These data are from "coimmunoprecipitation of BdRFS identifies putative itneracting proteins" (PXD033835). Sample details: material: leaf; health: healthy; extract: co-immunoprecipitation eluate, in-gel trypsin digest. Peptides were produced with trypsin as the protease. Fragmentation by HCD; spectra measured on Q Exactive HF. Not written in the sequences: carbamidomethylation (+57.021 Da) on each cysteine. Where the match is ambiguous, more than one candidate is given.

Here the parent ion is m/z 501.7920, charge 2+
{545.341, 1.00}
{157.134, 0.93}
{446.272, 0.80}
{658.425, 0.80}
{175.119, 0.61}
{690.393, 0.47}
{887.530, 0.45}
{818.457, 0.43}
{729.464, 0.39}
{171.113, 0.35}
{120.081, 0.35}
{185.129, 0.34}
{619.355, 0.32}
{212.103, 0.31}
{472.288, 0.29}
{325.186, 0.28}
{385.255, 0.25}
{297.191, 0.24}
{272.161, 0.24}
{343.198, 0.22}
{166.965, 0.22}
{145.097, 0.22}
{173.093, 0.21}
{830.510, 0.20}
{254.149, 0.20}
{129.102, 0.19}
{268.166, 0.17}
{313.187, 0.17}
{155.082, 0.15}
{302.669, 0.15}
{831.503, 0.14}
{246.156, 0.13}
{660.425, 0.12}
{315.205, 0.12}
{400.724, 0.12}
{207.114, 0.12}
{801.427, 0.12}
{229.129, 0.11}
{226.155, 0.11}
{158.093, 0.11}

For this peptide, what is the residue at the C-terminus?
Arginine [R].

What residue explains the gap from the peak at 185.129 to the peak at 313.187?
Difference 128.058, in line with glutamine (Q) (residue mass 128.059).

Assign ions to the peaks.
175.119 (y1 +R) | 385.255 (y3 +PL) | 472.288 (y4 +S) | 619.355 (y5 +F) | 690.393 (y6 +A) | 818.457 (y7 +Q) | 185.129 (b2 +AI) | 313.187 (b3 +Q) | 158.093 (y1-17) | 801.427 (y7-17) | 400.724 (y7-18^2) | 157.134 (a2) | 120.081 (immonium F)

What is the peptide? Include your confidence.
AIQAFSPLR
Reliability: secure

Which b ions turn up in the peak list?
b2 and b3.